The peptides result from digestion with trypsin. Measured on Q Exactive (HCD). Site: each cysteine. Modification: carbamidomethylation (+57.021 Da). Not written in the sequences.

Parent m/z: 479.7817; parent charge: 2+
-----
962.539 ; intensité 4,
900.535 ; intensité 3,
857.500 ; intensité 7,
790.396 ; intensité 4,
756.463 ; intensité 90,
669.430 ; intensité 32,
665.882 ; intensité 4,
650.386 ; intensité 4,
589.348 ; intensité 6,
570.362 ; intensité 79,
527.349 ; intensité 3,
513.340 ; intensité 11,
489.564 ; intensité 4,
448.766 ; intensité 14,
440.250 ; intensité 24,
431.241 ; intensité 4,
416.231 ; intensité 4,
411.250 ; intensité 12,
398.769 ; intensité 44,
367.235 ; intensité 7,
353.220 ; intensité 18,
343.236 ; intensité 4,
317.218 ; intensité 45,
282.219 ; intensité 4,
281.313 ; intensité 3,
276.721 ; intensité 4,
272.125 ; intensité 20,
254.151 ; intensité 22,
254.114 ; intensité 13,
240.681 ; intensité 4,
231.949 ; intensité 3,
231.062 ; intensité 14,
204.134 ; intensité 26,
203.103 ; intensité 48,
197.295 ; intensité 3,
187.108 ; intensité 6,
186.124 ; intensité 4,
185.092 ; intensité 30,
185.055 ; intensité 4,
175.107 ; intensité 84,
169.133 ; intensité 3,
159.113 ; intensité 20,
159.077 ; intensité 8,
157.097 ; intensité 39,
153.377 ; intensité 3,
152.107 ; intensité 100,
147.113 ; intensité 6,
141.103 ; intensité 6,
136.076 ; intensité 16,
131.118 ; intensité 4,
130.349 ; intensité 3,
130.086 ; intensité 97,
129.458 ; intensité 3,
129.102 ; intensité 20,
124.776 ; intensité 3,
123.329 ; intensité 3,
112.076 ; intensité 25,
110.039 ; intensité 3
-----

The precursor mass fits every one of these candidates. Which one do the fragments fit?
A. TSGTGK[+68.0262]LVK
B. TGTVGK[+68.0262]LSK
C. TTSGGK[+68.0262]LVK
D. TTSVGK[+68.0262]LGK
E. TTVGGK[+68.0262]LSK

D, that is, TTSVGK[+68.0262]LGK.

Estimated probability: 99%
Interpreted peaks: 130.086 = y1-NH3; 756.463 = y7; 175.107 = a2; 570.362 = y5; 203.103 = b2; 317.218 = y3; 157.097 = internal VG; 669.430 = y6; 185.092 = b2-H2O; 204.134 = y2; 440.250 = internal SVGK[+68.0262]; 254.151 = internal GK[+68.0262]; 129.102 = y1-H2O; 272.125 = b3-H2O; 353.220 = internal VGK[+68.0262]; 513.340 = y4; 367.235 = internal GK[+68.0262]L; 147.113 = y1; 187.108 = y2-NH3; 186.124 = y2-H2O